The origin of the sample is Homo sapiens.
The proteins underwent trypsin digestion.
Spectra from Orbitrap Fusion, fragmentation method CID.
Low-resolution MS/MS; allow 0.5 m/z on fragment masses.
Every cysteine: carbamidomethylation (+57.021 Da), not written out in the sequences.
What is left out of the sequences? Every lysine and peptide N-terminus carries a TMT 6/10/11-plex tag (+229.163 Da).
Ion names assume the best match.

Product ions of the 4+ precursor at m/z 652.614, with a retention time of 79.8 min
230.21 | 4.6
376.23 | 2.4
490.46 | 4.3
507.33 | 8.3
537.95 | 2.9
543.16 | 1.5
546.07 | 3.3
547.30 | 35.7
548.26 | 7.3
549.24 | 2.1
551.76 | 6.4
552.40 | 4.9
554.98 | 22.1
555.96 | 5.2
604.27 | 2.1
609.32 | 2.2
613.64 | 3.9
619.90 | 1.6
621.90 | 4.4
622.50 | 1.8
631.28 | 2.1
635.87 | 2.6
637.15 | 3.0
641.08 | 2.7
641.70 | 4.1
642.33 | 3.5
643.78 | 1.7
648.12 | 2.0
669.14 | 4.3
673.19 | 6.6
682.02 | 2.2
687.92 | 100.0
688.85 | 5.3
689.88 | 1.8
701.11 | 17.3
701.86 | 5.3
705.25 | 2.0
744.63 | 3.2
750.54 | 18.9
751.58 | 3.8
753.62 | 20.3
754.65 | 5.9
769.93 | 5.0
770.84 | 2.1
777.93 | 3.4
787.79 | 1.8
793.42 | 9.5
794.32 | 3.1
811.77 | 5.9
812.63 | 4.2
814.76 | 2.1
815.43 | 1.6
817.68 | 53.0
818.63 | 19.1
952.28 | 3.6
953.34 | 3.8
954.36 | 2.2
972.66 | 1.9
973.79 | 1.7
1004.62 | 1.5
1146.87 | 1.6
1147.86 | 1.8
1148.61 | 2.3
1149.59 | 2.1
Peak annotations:
m/z 376.23: y1
m/z 507.33: y2
m/z 547.30: b3
m/z 548.26: b3 isotope
m/z 554.98: y5++
m/z 604.27: y3-H2O
m/z 635.87: b8++
m/z 687.92: y13+++
m/z 701.11: b14+++
m/z 750.54: b11++
m/z 753.62: y10++
Top candidate: AMDTPKPAGGDEKDMK
How sure: 0.99
Monoisotopic mass: 2606.4219 Da; Intensity explained: 50%; Backbone bonds with an ion: 6 of 15; Observed mass: 2606.427 Da